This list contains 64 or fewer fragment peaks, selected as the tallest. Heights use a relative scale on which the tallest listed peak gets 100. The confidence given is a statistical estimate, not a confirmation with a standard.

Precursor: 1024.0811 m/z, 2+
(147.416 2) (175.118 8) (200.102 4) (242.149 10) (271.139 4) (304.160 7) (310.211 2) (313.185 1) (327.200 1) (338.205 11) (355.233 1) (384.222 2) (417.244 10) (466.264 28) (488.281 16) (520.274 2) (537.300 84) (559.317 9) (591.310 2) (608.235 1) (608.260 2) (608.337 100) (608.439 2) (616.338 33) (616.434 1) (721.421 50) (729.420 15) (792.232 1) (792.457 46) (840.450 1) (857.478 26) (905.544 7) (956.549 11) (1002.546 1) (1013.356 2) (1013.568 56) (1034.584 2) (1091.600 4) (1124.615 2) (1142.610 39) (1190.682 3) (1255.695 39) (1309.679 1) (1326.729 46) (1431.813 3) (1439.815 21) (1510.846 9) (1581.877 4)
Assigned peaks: {"175.118": "y1+ +R", "304.160": "y2+ +E", "417.244": "y3+ +L", "488.281": "y4+ +A", "559.317": "y5+ +A", "616.338": "y6+ +G", "729.420": "y7+ +L", "857.478": "y8+ +Q", "956.549": "y9+ +V", "1013.568": "y10+ +G", "1142.610": "y11+ +E", "1255.695": "y12+ +L", "1326.729": "y13+ +A", "1439.815": "y14+ +L", "1510.846": "y15+ +A", "1581.877": "y16+ +A", "338.205": "b3+ +[-17.0265]-QLI", "466.264": "b4+ +Q", "537.300": "b5+ +A", "608.337": "b6+ +A", "721.421": "b7+ +L", "792.457": "b8+ +A", "905.544": "b9+ +L", "1034.584": "b10+ +E", "1091.600": "b11+ +G", "1190.682": "b12+ +V", "1431.813": "b14+ +QL", "840.450": "y8-NH3+", "520.274": "b5-NH3+", "591.310": "b6-NH3+", "310.211": "a3+", "200.102": "int(QA)", "242.149": "int(IQ)", "271.139": "int(QAA)", "313.185": "int(IQA)", "327.200": "int(AALA)", "355.233": "int(LIQ)", "384.222": "int(IQAA)"}
Proposed peptides: {"[-17.0265]-QLIQAALALEGVQLGAALER": "99%"}
Formula: C91H155N25O28
Calculated monoisotopic mass: 2046.1473 Da
Error: +0.2 ppm
Explained intensity: 98%
From protein: 4-hydroxy-tetrahydrodipicolinate reductase (dapB, P58209)
Residues: 20-39
Observed mass: 2046.148 Da

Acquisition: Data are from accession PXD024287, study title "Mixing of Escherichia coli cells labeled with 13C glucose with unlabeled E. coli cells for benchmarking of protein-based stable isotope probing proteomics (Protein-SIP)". Origin (species): Escherichia coli. Benchmark for protein-based stable isotope probing (Protein-SIP) algorithms. Escherichia coli was grown to near-complete labeling on M9 glucose in which 1% or 10% of the glucose was single-carbon (13C2) or fully labeled (13C1-6) 13C glucose, in triplicate cultures. Labeled cells were then mixed with unlabeled cells at fixed ratios (50% to 99% unlabeled) to test quantification of partial labeling. Sample details: strain: K-12; material: cell pellet; medium: M9 minimal medium with glucose. Digestion of the proteins employed trypsin. The instrument was Q Exactive Plus, and the fragmentation method was HCD.